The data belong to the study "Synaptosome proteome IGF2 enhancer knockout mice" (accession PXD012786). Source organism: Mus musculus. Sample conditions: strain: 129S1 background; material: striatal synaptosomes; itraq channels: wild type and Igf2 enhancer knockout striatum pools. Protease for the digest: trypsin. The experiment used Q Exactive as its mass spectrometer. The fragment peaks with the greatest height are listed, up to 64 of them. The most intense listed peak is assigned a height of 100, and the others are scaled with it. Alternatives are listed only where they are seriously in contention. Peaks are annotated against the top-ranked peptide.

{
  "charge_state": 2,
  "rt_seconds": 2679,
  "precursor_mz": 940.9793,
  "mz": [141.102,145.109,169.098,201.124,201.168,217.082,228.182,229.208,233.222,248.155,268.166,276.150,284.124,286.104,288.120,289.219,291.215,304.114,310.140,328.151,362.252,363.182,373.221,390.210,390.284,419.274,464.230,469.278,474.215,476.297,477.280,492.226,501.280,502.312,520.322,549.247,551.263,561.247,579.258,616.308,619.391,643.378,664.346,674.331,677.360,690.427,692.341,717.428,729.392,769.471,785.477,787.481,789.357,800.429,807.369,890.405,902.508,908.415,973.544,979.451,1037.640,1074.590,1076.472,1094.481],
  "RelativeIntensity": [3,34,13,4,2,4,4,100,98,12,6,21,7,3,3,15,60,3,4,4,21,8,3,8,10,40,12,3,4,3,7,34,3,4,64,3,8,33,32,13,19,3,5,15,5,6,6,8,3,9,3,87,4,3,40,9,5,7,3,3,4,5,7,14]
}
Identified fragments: [(291.215, "y1"), (362.252, "y2"), (419.274, "y3"), (520.322, "y4"), (619.391, "y5"), (690.427, "y6"), (787.481, "y7"), (902.508, "y8"), (973.544, "y9"), (1074.590, "y10"), (276.150, "b1"), (363.182, "b2"), (492.226, "b3"), (579.258, "b4"), (692.341, "b5"), (807.369, "b6"), (908.415, "b7"), (979.451, "b8"), (1094.481, "b9"), (502.312, "y4-H2O"), (769.471, "y7-H2O"), (474.215, "b3-H2O"), (561.247, "b4-H2O"), (674.331, "b5-H2O"), (789.357, "b6-H2O"), (890.405, "b7-H2O"), (1076.472, "b9-H2O"), (248.155, "a1"), (464.230, "a3"), (551.263, "a4"), (664.346, "a5"), (141.102, "int(PA-CO)"), (169.098, "int(PA)"), (201.124, "int(SL)"), (217.082, "int(SE)"), (268.166, "int(PAV)"), (284.124, "int(ADP)"), (286.104, "int(SES-H2O)"), (288.120, "int(DTA)"), (304.114, "int(SES)"), (145.109, "cleaved tag")]
Proposed sequence: [iTRAQ4plex]-MSESLDTADPAVTGAK[iTRAQ4plex] [99%]
PTMs: an iTRAQ 4-plex tag on the N-terminus and an iTRAQ 4-plex tag on K16
Calculated mass: 1879.9441 Da
Matched intensity: 69%
Bonds covered: 15 of 15
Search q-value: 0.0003
Protein match: Ras-related protein Rab-3A (Rab3a, P63011)
Protein positions: 187-202
Species: Mus musculus
Measured neutral mass: 1879.944 Da
Further peaks fit a co-eluting peptide: [iTRAQ4plex]-VEQDLAMGTDAEGEK[iTRAQ4plex], 2+, precursor 940.96. Ions: b2 373.221, y3 477.280, b3 501.280, b4 616.308, y5 677.360, b5 729.392, b6 800.429